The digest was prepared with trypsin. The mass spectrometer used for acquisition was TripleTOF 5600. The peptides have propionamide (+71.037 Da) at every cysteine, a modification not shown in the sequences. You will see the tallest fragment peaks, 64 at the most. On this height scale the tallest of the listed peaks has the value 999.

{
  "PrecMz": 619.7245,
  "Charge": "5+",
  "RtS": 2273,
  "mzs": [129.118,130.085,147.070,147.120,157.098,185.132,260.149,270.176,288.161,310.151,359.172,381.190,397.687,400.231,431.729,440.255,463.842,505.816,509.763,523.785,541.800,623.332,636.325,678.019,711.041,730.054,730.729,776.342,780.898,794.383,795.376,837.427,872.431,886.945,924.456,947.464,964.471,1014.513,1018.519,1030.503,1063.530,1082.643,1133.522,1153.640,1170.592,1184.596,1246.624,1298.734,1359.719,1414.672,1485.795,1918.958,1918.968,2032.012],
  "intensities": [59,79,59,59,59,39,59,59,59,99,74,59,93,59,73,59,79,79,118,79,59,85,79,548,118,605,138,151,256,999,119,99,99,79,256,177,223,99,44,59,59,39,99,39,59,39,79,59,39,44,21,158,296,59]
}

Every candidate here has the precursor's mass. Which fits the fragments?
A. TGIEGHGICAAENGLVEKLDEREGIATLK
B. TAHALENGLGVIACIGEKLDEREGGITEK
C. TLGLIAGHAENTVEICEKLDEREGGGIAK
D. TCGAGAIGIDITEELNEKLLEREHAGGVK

B (TAHALENGLGVIACIGEKLDEREGGITEK).

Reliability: 99%
What each peak is: 1018.52 [y(9)], 509.76 [y(9)(2+)], 1133.52 [y(10)], 1246.62 [y(11)], 780.90 [y(14)(2+)], 837.43 [y(15)(2+)], 924.46 [y(16)(2+)], 1918.96 [y(17)], 2032.01 [y(18)], 678.02 [y(18)(3+)], 711.04 [y(19)(3+)], 730.05 [y(20)(3+)], 310.15 [b(3)], 381.19 [b(4)], 794.38 [b(8)], 397.69 [b(8)(2+)], 964.47 [b(10)], 1359.72 [b(26)(2+)], 130.09 [y(1)-NH3], 872.43 [y(8)-NH3], 1170.59 [y(22)-H2O(2+)], 947.46 [b(10)-NH3], 157.10 [internal GV], 359.17 [internal IAC]